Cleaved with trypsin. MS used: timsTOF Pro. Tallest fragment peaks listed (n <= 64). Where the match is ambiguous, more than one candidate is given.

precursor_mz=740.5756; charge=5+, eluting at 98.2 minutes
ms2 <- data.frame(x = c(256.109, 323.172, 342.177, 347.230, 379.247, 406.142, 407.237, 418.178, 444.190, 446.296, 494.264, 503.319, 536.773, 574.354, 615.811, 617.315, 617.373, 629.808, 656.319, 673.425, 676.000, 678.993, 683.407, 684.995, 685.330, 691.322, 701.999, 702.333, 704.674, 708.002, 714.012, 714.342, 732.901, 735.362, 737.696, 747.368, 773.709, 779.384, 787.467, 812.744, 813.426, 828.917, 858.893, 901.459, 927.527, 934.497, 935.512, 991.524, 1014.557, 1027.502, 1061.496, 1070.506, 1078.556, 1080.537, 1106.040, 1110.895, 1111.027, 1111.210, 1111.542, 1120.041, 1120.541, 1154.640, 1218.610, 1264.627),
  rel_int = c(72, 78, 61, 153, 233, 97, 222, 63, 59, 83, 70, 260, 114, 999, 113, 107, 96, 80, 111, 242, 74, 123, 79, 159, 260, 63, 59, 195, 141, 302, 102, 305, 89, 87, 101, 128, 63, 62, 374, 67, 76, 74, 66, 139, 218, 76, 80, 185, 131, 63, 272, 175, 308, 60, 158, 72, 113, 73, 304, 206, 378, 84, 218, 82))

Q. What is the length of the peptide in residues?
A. Number of residues: 35.

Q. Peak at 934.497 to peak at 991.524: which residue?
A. Between the peaks lies a gap of 57.027, matching glycine (G), for which the residue mass is 57.021.

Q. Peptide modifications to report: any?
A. Yes. Mods: propionamide on C8 and oxidation on M27.

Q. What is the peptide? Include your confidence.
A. LGVHPLSC[Propionamide]HGWVLGEHGDSSVPVWSGM[Oxidation]NVAGVSLK, confident

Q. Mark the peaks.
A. 574.354: y6; 1120.541: b21++ iso1; 787.467: y8; 1078.556: y11; 1061.496: b20-H2O++; 685.330: b19+++ iso1; 503.319: y5; 673.425: y7; 379.247: a4; 407.237: b4; 927.527: y10-CH4SO; 1120.041: b21++; 991.524: y10; 1070.506: b20++; 684.995: b19+++; 1106.040: y22-H2O++; 347.230: y3; 1014.557: y11-CH4SO; 536.773: b10++; 1111.027: b21-H2O++; 714.012: b20+++; 617.373: b6; 446.296: y4; 1264.627: y12; 629.808: b11++; 934.497: y9; 828.917: b15++; 418.178: internal-GM[Oxidation]NV; 779.384: b22+++; 342.177: internal-NVAG